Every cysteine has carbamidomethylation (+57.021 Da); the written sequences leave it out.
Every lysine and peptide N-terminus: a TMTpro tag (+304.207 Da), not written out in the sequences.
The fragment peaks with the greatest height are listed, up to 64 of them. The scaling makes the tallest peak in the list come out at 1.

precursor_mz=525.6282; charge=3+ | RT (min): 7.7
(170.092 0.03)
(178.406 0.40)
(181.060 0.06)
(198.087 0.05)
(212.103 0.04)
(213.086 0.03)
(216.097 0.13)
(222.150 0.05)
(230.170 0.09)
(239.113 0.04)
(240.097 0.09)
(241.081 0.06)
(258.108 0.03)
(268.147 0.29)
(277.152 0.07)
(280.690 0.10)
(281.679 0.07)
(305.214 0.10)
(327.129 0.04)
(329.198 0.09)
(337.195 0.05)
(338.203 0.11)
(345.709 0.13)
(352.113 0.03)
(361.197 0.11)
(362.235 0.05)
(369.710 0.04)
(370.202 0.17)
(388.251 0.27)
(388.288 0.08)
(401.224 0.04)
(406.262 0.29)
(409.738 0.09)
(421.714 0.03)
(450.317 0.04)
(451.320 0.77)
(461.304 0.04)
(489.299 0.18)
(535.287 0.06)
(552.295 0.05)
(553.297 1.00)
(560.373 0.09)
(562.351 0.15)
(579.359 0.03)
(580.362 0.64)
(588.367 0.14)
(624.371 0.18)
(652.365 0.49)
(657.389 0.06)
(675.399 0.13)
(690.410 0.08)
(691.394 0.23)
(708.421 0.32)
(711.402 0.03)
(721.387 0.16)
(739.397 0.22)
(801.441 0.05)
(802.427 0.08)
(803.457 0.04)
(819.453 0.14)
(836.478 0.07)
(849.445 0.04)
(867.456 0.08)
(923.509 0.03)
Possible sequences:
- TM(ox)VSQQEK (secure, 99%)
Precursor error: -0.2 ppm | Intensity explained: 68% | Stretches of unproven order: none
Interpreted peaks:
* 198.087 = internal SQ-H2O
* 216.097 = internal SQ
* 240.097 = internal QE-H2O
* 258.108 = internal QE
* 281.679 = y2-H2O^2
* 305.214 = whole tag
* 345.709 = y3-H2O^2
* 406.262 = b1
* 409.738 = y4-H2O^2
* 451.320 = y1
* 489.299 = b2-CH4SO
* 535.287 = b2-H2O
* 553.297 = b2
* 562.351 = y2-H2O
* 580.362 = y2
* 588.367 = b3-CH4SO
* 624.371 = a3
* 652.365 = b3
* 675.399 = b4-CH4SO
* 690.410 = y3-H2O
* 691.394 = y3-NH3
* 708.421 = y3
* 711.402 = a4
* 721.387 = b4-H2O
* 739.397 = b4
* 803.457 = b5-CH4SO
* 819.453 = y4-NH3
* 836.478 = y4
* 849.445 = b5-H2O
* 867.456 = b5
* 923.509 = y5

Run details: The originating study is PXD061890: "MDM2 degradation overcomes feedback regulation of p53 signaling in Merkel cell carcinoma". Origin (species): Homo sapiens. Digestion protease: trypsin. Fragmentation by HCD; spectra measured on Orbitrap Fusion Lumos.